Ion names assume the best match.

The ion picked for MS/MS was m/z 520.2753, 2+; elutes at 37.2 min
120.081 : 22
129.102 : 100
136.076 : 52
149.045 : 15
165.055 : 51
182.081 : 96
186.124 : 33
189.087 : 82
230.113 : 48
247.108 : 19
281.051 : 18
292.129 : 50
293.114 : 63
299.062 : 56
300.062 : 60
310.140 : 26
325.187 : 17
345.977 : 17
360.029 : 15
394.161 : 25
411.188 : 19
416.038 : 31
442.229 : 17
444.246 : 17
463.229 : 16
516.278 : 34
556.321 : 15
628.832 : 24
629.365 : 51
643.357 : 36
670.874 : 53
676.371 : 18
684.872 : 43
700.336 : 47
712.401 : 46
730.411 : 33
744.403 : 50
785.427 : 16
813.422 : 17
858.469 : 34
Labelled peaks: 182.081 -> y1 +Y, 310.140 -> y2 +Q, 411.188 -> y3 +T, 186.124 -> b2 +GK, 516.278 -> b5 +TTQ, 629.365 -> b6 +L, 730.411 -> b7 +T, 858.469 -> b8 +Q, 292.129 -> y2-H2O, 293.114 -> y2-NH3, 394.161 -> y3-NH3, 712.401 -> b7-H2O, 444.246 -> TTQL internal, 136.076 -> immonium Y
First choice: GKTTQLTQY
P(correct): 65%
Other candidates: GKTTQITQY (prob. 30%)

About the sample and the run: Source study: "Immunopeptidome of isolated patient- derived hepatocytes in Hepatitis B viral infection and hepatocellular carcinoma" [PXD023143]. The sample derives from Homo sapiens. Recorded for this sample: extract: HLA-I bound peptides (immunoprecipitation). Digestion protocol: none (no protease). How were the spectra acquired? On Orbitrap Fusion Lumos, using HCD.